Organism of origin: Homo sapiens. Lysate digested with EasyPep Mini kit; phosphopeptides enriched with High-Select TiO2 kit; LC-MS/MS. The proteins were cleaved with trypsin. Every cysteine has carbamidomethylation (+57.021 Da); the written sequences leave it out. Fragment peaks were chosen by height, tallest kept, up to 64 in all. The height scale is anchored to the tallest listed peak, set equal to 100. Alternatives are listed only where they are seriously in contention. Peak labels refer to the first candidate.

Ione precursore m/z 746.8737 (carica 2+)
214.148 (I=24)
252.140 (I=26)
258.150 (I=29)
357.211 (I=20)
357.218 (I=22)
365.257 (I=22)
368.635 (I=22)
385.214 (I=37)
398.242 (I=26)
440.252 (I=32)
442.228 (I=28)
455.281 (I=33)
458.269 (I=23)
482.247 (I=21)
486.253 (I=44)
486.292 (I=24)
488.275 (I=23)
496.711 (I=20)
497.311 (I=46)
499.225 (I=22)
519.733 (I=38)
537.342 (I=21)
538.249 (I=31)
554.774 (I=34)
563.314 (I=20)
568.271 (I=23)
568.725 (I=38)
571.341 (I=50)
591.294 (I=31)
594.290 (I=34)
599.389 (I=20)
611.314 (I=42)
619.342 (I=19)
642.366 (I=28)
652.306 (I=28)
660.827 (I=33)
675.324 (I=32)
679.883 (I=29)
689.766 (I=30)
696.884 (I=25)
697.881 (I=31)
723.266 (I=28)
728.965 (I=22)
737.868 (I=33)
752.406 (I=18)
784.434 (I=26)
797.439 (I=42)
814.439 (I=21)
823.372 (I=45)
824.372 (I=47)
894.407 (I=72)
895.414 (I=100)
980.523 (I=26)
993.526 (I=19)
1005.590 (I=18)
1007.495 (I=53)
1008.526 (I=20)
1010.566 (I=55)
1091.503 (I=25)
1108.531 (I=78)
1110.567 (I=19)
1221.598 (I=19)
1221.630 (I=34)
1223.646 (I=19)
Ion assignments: 823.37 is y7 | 894.41 is y8 | 1007.50 is y9 | 1108.53 is y10 | 554.77 is y10^2+ | 1221.63 is y11 | 611.31 is y11^2+ | 385.21 is b4 | 486.25 is b5 | 784.43 is b8 | 398.24 is y4-98 | 497.31 is y5-98 | 1010.57 is y10-98 | 1091.50 is y10-17 | 980.52 is b10-17 | 357.21 is a4 | 697.88 is prec-98^2+ | 737.87 is prec-18^2+ | 824.37 is y7 iso1
ID: DGVLTLANNVT(+79.97)PAK - 99%
Elemental formula: C61H106N17O24P; Monoisotopic mass: 1491.7334 Da; Precursor error: -0.4 ppm; Bonds covered: 6 of 13; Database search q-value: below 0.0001; Protein match: Microtubule-associated protein 4 (MAP4, P27816); Location: 561-574; Protein's organism: Homo sapiens; Observed mass: 1491.733 Da